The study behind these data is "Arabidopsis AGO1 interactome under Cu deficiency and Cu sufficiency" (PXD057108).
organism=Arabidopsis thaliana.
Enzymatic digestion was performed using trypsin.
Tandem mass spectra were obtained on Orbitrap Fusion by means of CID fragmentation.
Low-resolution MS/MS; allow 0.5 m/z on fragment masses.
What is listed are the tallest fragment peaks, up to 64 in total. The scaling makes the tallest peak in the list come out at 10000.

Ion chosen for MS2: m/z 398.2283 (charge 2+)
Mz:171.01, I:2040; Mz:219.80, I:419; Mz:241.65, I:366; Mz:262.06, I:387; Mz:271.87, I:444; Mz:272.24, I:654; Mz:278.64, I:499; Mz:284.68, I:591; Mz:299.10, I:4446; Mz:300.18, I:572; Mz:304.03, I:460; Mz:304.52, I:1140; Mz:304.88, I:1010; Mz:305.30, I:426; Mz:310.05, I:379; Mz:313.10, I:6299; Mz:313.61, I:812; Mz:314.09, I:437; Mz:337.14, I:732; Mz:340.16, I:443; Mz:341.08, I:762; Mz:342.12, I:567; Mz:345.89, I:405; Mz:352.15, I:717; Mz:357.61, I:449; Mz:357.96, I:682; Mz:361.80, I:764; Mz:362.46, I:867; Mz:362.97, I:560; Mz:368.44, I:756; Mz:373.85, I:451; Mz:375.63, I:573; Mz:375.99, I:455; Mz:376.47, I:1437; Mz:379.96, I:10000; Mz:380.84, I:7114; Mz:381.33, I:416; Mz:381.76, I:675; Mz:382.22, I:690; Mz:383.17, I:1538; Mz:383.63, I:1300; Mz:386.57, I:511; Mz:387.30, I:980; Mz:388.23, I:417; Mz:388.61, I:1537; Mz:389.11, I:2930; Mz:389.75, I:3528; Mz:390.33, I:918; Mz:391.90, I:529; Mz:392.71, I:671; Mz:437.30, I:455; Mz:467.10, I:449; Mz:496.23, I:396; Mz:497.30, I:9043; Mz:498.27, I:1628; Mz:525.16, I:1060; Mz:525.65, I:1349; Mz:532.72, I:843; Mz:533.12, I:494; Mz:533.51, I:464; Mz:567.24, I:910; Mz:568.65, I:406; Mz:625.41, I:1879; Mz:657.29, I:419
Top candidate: GIQPQPR, probability 75% / something else, probability 25%
Measured neutral mass: 794.442 Da
Annotated peaks:
b2: 171.01
y2: 272.24
b3: 299.10
y5++: 313.10
y3-H2O: 382.22
y3-NH3: 383.17
parent-H2O++: 389.11
y4: 497.30
y4 isotope: 498.27
y5: 625.41